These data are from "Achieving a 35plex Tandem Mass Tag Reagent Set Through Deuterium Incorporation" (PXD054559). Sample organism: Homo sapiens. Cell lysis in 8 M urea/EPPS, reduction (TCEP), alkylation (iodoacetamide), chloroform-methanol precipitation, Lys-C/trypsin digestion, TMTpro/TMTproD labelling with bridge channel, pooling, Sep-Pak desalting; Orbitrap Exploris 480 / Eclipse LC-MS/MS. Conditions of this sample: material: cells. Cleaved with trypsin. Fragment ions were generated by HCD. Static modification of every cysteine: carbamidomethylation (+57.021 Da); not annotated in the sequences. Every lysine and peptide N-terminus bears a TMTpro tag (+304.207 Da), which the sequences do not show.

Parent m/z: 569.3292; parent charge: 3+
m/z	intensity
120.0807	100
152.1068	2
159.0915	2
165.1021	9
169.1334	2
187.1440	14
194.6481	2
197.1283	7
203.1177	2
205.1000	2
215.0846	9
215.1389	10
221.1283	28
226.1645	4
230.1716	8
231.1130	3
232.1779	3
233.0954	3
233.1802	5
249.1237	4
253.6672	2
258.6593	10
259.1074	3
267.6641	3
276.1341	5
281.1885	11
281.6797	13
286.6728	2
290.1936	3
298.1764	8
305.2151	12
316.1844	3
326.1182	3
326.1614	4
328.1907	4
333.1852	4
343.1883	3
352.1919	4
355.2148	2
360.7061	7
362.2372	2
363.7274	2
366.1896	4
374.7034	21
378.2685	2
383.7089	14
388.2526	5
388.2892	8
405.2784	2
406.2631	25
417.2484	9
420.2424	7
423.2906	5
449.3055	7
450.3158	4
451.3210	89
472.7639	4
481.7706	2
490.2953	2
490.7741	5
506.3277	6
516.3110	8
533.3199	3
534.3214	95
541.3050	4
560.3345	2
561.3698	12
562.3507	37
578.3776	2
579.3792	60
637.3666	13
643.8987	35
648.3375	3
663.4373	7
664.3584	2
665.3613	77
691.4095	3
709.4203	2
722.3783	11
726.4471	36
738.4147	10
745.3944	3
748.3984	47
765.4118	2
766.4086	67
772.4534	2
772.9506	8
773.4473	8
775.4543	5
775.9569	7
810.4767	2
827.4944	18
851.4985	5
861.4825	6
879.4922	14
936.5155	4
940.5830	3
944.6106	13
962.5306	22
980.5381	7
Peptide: TQMTLTFQK
Confidence: 0.90
Molecular formula: C64[13C]14H130N14[15N]4O21S
Calculated monoisotopic mass: 1704.9730 Da
Explained intensity: 74%
Assignments:
- imm F, 120.0807
- TL-CO internal, 187.1440
- TL-H2O internal, 197.1283
- MT-CO internal, 205.1000
- MT-H2O internal, 215.0846
- TL internal, 215.1389
- TF-CO internal, 221.1283
- y(1) 2+, 226.1645
- TF-H2O internal, 231.1130
- MT internal, 233.0954
- TF internal, 249.1237
- FQ internal, 276.1341
- y(2)-NH3 2+, 281.6797
- y(2) 2+, 290.1936
- TLT-H2O internal, 298.1764
- intact tag, 305.2151
- TLT internal, 316.1844
- y(3)-NH3 2+, 355.2148
- y(3) 2+, 363.7274
- a(1), 378.2685
- b(1), 406.2631
- y(1), 451.3210
- a(2), 506.3277
- b(2)-H2O, 516.3110
- b(2), 534.3214
- y(2)-H2O, 561.3698
- y(2)-NH3, 562.3507
- y(2), 579.3792
- a(3), 637.3666
- b(3)-NH3, 648.3375
- b(3), 665.3613
- y(3)-NH3, 709.4203
- y(3), 726.4471
- a(4), 738.4147
- b(4)-H2O, 748.3984
- b(4), 766.4086
- y(4)-NH3, 810.4767
- y(4), 827.4944
- a(5), 851.4985
- b(5)-H2O, 861.4825
- b(5), 879.4922
- y(5), 940.5830
- b(6)-H2O, 962.5306
- b(6), 980.5381